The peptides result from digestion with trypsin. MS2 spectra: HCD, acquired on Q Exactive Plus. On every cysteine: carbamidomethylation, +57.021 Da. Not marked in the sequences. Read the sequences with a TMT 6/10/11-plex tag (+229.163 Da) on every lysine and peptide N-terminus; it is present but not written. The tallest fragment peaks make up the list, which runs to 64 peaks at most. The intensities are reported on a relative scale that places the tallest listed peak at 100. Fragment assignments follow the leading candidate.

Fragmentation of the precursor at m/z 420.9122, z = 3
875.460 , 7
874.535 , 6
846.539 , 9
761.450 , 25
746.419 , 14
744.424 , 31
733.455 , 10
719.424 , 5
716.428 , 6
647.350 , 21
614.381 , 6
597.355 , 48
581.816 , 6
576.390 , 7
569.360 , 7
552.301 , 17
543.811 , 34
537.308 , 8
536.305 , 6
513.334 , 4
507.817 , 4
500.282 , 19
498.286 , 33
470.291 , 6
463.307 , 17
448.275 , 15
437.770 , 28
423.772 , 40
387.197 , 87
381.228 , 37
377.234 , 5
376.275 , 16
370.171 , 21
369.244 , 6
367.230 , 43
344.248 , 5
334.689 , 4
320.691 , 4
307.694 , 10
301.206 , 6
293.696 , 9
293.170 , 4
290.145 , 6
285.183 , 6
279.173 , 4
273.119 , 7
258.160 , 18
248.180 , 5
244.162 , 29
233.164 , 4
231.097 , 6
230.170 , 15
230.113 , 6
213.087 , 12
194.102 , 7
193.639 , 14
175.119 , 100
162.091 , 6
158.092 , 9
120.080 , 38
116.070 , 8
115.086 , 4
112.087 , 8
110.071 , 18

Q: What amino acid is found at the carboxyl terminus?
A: R, arginine.

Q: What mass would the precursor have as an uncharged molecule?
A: The expression (m/z − 1.00728) × 3 evaluates to 1259.715 Da.

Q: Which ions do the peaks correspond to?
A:
175.119 y(1)
387.197 y(3)
597.355 b(3)-NH3
120.080 imm(F)
381.228 b(4) 2+
543.811 b(7) 2+
498.286 b(2)-NH3
744.424 b(4)-NH3
437.770 b(5) 2+
761.450 b(4)
647.350 y(5)
370.171 y(3)-NH3
500.282 y(4)
258.160 b(2) 2+
230.170 cleaved tag
193.639 b(1) 2+
746.419 y(6)
213.087 int. PD
733.455 a(4)
307.694 b(3) 2+
158.092 y(1)-NH3
846.539 a(5)
112.087 imm(R-NH3)
194.102 y(3) 2+
875.460 y(7)
273.119 y(2)-NH3
874.535 b(5)
614.381 b(3)
290.145 y(2)

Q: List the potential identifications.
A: {"REVFIPDR": "99%"}

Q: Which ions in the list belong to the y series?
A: y1, y2, y3, y4, y5, y6 and y7.

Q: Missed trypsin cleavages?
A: Count: 1. Location: after R1.